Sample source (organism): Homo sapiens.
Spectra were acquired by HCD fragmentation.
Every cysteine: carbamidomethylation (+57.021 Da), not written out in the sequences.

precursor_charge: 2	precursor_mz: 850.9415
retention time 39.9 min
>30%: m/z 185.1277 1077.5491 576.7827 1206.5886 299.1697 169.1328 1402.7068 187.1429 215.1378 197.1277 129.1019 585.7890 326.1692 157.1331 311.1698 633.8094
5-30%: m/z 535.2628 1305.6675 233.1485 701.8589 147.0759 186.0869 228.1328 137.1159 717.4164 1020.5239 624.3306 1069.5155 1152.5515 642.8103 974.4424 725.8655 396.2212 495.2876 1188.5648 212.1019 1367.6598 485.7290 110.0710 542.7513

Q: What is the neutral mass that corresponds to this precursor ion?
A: With 1.00728 as the proton mass, (m/z − 1.00728) × 2 = 1699.868 Da.

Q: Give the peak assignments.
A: 233.1485 = y2 +IT | 717.4164 = y6 | 1020.5239 = y9 +STD | 1077.5491 = y10 +G | 1206.5886 = y11 +E | 1305.6675 = y12 +V | 1402.7068 = y13 +P | 701.8589 = y13 2+ | 185.1277 = b2 +IA | 299.1697 = b3 +N | 396.2212 = b4 +P | 495.2876 = b5 +V | 624.3306 = b6 +E | 215.1378 = y2-H2O | 725.8655 = b14-H2O 2+ | 157.1331 = a2 | 169.1328 = int PV-CO | 186.0869 = int AN | 197.1277 = int PV | 212.1019 = int NP | 228.1328 = int QV | 311.1698 = int NPV | 326.1692 = int PVE

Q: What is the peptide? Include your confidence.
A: IANPVEGSTDRQVTIT - 99%

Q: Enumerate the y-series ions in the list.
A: y2, y6, y9, y10, y11, y12 and y13.

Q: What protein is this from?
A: Poly(rC)-binding protein 2 (PCBP2, Q15366), residues 323 to 338.

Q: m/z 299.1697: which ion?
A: m/z: 299.1697 | Ion: b3 | Description: the first 3 residues (IAN), charge 1+